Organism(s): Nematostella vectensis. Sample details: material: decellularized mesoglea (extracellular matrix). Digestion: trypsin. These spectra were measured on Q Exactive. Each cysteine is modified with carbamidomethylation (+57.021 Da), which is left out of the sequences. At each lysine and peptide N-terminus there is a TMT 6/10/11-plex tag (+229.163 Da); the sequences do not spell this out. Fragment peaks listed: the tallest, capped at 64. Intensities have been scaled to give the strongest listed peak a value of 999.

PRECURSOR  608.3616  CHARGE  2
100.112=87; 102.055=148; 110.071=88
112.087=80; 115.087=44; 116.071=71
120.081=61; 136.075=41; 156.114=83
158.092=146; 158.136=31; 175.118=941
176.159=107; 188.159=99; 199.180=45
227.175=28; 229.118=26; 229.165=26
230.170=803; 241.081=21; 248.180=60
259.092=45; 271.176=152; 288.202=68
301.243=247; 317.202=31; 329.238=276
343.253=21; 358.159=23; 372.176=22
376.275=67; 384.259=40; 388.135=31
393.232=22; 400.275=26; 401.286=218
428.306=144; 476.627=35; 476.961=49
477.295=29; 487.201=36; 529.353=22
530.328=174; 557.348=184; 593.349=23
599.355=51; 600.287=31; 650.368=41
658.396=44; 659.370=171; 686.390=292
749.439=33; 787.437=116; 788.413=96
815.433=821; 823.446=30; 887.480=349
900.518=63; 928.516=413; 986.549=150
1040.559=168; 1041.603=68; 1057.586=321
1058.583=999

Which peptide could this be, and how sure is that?
VVEEELIR
Probability: 0.99
Other contenders: none close

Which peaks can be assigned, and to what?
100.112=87 ?; 102.055=148 immonium E; 110.071=88 ?
112.087=80 immonium R-17; 115.087=44 ?; 116.071=71 ?
120.081=61 ?; 136.075=41 ?; 156.114=83 ?
158.092=146 y1-17; 158.136=31 ?; 175.118=941 y1
176.159=107 ?; 188.159=99 ?; 199.180=45 internal LI-28
227.175=28 internal LI; 229.118=26 internal VE; 229.165=26 ?
230.170=803 tag ion; 241.081=21 internal EE-18; 248.180=60 ?
259.092=45 internal EE; 271.176=152 y2-17; 288.202=68 y2
301.243=247 a1; 317.202=31 ?; 329.238=276 b1
343.253=21 ?; 358.159=23 internal VEE; 372.176=22 internal EEL
376.275=67 ?; 384.259=40 y3-17; 388.135=31 internal EEE
393.232=22 ?; 400.275=26 ?; 401.286=218 y3
428.306=144 b2; 476.627=35 ?; 476.961=49 ?
477.295=29 ?; 487.201=36 internal VEEE; 529.353=22 a3
530.328=174 y4; 557.348=184 b3; 593.349=23 ?
599.355=51 precursor-18^2; 600.287=31 ?; 650.368=41 ?
658.396=44 a4; 659.370=171 y5; 686.390=292 b4
749.439=33 ?; 787.437=116 a5; 788.413=96 y6
815.433=821 b5; 823.446=30 ?; 887.480=349 y7
900.518=63 a6; 928.516=413 b6; 986.549=150 ?
1040.559=168 ?; 1041.603=68 b7; 1057.586=321 ?
1058.583=999 ?